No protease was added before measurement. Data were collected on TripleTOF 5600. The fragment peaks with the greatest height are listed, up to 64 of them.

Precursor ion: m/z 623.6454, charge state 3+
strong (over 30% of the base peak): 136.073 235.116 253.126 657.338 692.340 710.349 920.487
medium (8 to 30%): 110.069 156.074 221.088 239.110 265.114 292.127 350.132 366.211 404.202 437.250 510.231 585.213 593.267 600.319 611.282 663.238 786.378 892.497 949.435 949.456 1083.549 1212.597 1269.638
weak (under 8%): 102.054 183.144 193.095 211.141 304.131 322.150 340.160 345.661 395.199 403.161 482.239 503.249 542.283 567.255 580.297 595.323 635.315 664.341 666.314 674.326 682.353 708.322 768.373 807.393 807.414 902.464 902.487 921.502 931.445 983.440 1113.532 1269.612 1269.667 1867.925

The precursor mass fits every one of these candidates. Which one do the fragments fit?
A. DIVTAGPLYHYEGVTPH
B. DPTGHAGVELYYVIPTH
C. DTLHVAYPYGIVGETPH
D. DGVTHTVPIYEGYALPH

Answer: D

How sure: 99%
Fragment assignments:
E immonium 102.054
H immonium 110.069
Y immonium 136.073
y1 156.074
internal GY-CO 193.095
internal PI 211.141
internal GY 221.088
y2-H2O 235.116
internal TH 239.110
y2 253.126
internal GYA 292.127
internal THT-H2O 322.150
internal THT 340.160
internal YEG 350.132
y3 366.211
b8-H2O 2+ 395.199
b8 2+ 404.202
y4 437.250
a5 482.239
internal PIYE 503.249
b5 510.231
b10 2+ 542.283
y10 2+ 580.297
b6-H2O 593.267
y5 600.319
b6 611.282
b12 2+ 635.315
y6 657.338
a7 682.353
b7-H2O 692.340
b7 710.349
y7-H2O 768.373
y7 786.378
b8 807.393
a9 892.497
b9-H2O 902.464
b9 920.487
b9 iso1 921.502
y8-H2O 931.445
y8 949.435
b10 1083.549
b11 1212.597
b12 1269.612